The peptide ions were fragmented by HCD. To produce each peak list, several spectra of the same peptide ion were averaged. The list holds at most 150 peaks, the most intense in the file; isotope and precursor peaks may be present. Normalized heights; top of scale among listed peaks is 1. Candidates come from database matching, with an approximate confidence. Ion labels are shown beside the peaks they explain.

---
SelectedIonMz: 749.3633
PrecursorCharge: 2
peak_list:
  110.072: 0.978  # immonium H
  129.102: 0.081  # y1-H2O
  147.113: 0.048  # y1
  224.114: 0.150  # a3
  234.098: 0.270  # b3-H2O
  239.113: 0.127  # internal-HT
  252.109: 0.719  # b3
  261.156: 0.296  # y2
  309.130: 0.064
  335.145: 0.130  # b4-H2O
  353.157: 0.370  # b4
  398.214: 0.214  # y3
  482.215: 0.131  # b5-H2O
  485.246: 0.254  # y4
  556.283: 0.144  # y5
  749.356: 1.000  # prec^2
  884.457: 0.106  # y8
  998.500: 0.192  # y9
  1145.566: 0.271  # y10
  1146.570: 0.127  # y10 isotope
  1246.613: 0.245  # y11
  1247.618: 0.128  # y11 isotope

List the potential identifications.
GGHTFNTNLASHNK (99%)